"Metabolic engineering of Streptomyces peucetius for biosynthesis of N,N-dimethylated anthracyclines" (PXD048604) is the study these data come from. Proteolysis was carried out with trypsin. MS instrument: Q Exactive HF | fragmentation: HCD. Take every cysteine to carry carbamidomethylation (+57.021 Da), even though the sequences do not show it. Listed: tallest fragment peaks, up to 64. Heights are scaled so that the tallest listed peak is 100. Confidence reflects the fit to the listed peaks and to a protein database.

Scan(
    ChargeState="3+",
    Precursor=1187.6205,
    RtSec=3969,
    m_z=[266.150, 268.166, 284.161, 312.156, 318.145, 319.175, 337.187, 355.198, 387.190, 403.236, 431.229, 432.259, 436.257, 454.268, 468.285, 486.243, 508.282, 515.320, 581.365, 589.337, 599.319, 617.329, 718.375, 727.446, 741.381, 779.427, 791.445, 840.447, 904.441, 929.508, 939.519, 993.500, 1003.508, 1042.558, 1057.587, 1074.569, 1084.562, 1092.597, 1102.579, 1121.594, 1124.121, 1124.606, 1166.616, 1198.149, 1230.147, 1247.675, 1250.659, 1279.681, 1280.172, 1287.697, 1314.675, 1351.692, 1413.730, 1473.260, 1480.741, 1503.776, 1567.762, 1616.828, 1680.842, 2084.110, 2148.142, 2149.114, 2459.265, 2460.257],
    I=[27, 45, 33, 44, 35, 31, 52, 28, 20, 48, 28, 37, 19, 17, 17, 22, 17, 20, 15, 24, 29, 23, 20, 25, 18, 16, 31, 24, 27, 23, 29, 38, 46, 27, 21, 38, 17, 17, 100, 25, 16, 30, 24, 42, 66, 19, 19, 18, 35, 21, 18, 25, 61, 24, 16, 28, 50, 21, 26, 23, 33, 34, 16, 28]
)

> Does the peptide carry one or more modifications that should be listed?
Yes, it is modified: oxidation on M28.

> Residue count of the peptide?
It contains 34 residues.

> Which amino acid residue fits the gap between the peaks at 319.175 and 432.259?
The difference is 113.084, which corresponds to leucine or isoleucine (L/I), residue mass 113.084.

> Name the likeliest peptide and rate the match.
#1 YPGLSVTGEVVPDVPVSALLSETEKSDM[Oxidation]LVLGSR, 0.98

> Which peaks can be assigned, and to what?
[(1102.579, "b11"), (1230.147, "y23(2+)"), (1413.730, "b14"), (1567.762, "y14"), (403.236, "a4"), (1003.508, "b10"), (268.166, "PGL internal"), (312.156, "VPD internal"), (993.500, "y9"), (1074.569, "y20(2+)"), (432.259, "y4"), (318.145, "b3"), (1280.172, "y24(2+) iso1"), (284.161, "PVS internal"), (2148.142, "y20"), (319.175, "y3"), (791.445, "y7"), (599.319, "b6-18"), (355.198, "PGLS internal"), (2460.257, "y23 iso1"), (431.229, "b4"), (904.441, "b9"), (266.150, "PVS-18 internal"), (1680.842, "y15"), (1121.594, "y10"), (727.446, "y7-64"), (1351.692, "y12"), (589.337, "a6"), (617.329, "b6"), (929.508, "y9-64"), (1287.697, "y12-64"), (718.375, "b7"), (387.190, "VTGE internal"), (1247.675, "y24-64(2+)"), (1250.659, "y11"), (1314.675, "b13"), (1279.681, "y24(2+)"), (468.285, "PVSAL internal"), (1084.562, "b11-18"), (454.268, "PGLSV internal"), (2459.265, "y23"), (1124.121, "y21(2+)"), (1480.741, "y13"), (581.365, "PVSALL internal")]

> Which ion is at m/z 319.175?
Ion y3 is the peak at m/z 319.175: the last 3 residues (GSR), charge 1+.

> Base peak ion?
The signal at m/z 1102.579 is annotated b11: the first 11 residues (YPGLSVTGEVV), charge 1+.

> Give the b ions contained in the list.
b3, b4, b6, b7, b9, b10, b11, b13 and b14.